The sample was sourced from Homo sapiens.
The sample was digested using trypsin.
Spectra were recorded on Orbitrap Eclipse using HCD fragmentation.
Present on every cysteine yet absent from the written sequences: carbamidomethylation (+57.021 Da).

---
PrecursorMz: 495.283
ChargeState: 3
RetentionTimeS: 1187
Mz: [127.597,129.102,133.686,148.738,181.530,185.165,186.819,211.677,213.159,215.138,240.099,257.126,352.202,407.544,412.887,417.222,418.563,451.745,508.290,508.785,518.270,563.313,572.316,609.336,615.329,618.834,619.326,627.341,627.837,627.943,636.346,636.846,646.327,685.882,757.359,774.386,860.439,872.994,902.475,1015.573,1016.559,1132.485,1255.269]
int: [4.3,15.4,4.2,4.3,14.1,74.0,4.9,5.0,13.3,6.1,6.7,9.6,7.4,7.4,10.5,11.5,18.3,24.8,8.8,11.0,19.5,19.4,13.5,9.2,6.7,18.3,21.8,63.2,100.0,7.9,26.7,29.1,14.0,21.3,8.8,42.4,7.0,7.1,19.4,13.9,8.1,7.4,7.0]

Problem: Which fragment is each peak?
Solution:
* 185.165 = a2
* 213.159 = b2
* 257.126 = int QQ
* 417.222 = y3
* 451.745 = y7 2+
* 508.290 = y8 2+
* 518.270 = y4
* 563.313 = y9-H2O 2+
* 572.316 = y9 2+
* 627.341 = y10-H2O 2+
* 627.837 = y10-NH3 2+
* 636.346 = y10 2+
* 636.846 = y10 2+ isotope
* 646.327 = y5
* 685.882 = y11 2+
* 757.359 = y6-NH3
* 774.386 = y6
* 902.475 = y7
* 1015.573 = y8

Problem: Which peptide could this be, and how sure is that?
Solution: LVQQLKQQTQNR - 99%